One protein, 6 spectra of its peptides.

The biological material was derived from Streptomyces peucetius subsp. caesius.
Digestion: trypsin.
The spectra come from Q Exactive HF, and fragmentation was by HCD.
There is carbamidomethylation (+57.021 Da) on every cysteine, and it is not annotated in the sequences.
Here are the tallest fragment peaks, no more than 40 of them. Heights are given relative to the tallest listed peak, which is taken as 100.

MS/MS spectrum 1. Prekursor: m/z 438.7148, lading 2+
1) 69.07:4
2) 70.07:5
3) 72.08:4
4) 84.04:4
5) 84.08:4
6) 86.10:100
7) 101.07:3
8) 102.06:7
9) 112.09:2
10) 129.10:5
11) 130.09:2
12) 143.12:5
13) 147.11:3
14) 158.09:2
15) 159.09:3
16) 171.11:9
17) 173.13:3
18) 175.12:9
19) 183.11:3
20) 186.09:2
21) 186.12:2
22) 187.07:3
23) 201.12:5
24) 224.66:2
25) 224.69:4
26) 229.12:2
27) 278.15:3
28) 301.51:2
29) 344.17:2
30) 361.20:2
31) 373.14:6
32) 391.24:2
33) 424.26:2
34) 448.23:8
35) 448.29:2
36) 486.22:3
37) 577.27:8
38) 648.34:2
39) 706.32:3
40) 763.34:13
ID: LGEESWR
Probability correct: 99%
Other candidates: -
Annotated peaks:
84.04: immonium E-H2O
86.10: immonium L/I
102.06: immonium E
112.09: immonium R-NH3
143.12: a2
158.09: y1-NH3
159.09: immonium W
171.11: b2
175.12: y1
187.07: internal GE
344.17: y2-NH3
361.20: y2
448.23: y3
577.27: y4
706.32: y5
763.34: y6

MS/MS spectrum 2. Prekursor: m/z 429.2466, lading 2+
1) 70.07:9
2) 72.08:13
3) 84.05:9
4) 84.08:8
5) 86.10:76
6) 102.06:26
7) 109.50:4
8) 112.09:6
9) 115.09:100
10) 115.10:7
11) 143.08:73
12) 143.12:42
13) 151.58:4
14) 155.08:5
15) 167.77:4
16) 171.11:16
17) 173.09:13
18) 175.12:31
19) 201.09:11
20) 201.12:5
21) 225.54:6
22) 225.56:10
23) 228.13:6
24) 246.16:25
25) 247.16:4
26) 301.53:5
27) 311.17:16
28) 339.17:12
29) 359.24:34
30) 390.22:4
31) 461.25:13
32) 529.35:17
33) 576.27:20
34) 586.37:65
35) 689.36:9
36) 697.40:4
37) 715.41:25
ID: AAEGGLLAR
Probability correct: 99%
Other candidates: -
Annotated peaks:
84.05: immonium E-H2O
86.10: immonium L/I
102.06: immonium E
112.09: immonium R-NH3
115.09: a2
143.08: b2
143.12: internal GL-CO
171.11: internal GL
173.09: internal AE-CO
175.12: y1
201.09: internal AE
228.13: internal GGL
246.16: y2
359.24: y3
529.35: y5
586.37: y6
697.40: y7-H2O
715.41: y7

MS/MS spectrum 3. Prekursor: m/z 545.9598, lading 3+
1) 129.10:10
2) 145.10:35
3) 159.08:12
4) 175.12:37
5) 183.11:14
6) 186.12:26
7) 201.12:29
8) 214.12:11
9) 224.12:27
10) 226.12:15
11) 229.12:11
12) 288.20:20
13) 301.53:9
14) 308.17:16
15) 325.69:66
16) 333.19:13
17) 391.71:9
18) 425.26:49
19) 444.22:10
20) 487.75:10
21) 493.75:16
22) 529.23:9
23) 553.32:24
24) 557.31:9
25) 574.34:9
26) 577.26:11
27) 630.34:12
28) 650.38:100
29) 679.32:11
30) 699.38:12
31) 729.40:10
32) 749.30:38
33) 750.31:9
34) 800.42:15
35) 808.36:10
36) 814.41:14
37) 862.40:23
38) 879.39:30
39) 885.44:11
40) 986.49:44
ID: TADRLKDADPQHLR
Probability correct: 99%
Other candidates: -
Annotated peaks:
145.10: a2
175.12: y1
226.12: internal PQ
288.20: y2
325.69: y5^2+
391.71: b7-H2O^2+
425.26: y3
444.22: b4
493.75: b9^2+
650.38: y5
800.42: b7
986.49: b9

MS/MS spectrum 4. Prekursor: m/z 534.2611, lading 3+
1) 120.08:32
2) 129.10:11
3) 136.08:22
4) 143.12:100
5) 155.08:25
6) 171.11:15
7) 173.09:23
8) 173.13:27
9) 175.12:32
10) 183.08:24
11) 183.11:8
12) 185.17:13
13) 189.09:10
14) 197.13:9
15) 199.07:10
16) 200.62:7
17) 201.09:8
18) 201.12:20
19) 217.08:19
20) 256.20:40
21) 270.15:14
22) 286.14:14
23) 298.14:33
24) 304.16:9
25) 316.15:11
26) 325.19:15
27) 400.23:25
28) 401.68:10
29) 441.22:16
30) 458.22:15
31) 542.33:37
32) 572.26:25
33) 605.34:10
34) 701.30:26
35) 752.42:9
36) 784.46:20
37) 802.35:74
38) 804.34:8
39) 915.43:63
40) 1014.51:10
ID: EAGLDTVLTEMHER
Probability correct: 99%
Other candidates: -
Annotated peaks:
173.09: a2
175.12: y1
183.08: b2-H2O
201.09: b2
286.14: internal GLD
298.14: internal DTV-H2O
304.16: y2
316.15: internal DTV
401.68: y6^2+
441.22: y3
458.22: y7^2+
572.26: y4
701.30: y5
802.35: y6
915.43: y7
1014.51: y8

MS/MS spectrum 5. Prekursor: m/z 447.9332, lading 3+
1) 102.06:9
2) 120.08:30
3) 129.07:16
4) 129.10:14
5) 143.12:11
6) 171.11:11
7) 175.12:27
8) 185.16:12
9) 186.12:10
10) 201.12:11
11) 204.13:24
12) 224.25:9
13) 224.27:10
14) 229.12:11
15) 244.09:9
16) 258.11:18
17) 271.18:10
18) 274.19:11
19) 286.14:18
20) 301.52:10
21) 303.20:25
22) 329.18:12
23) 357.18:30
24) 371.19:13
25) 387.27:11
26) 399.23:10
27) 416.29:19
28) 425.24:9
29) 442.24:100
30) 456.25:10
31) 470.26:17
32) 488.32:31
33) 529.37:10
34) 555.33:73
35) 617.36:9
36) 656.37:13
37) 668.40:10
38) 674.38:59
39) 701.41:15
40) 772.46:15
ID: RLGDLLGETLVR
Probability correct: 90%
Other candidates: IGAEVVAGDILVGK with an M+1 precursor [10%]
Annotated peaks, assuming the first:
102.06: immonium E
143.12: internal LG-CO
171.11: internal LG
175.12: y1
201.12: internal DL-CO
229.12: internal DL
274.19: y2
286.14: internal LGD
329.18: y6-NH3^2+
387.27: y3
399.23: internal LGDL
442.24: b4
488.32: y4
555.33: b5
617.36: y5
656.37: y6-H2O
668.40: b6
674.38: y6

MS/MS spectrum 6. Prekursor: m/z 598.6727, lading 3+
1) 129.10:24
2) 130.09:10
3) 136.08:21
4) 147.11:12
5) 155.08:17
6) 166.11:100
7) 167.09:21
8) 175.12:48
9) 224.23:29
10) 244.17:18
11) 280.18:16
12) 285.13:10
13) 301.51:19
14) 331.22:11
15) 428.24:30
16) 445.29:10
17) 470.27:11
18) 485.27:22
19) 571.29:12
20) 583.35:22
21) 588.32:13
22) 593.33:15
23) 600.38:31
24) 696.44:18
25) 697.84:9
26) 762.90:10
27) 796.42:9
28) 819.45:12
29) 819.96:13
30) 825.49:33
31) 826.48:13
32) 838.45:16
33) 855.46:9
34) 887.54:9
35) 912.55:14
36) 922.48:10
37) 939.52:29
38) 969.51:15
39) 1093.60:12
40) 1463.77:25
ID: RIAELLENPGIAADRR
Probability correct: 99%
Other candidates: -
Annotated peaks:
155.08: internal PG
166.11: y2^2+
175.12: y1
331.22: y2
428.24: y8^2+
470.27: b4
485.27: y9^2+
571.29: y5-NH3
583.35: b5
588.32: y5
696.44: b6
762.90: y14^2+
819.45: y15^2+
819.96: y15^2+ M+1
825.49: b7
838.45: y8-NH3
855.46: y8
922.48: b8-NH3
939.52: b8
969.51: y9
1093.60: b10
1463.77: b14

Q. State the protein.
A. Phosphoenolpyruvate carboxylase (ppc, A0ABY6I6E5).

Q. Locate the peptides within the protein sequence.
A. RLGDLLGETLVR (20-31), AAEGGLLAR (98-106), TADRLKDADPQHLR (107-120), RIAELLENPGIAADRR (150-165), LGEESWR (419-425), EAGLDTVLTEMHER (769-782).

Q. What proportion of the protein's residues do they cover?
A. The peptides cover 72 of the 909 residues, i.e. 8%.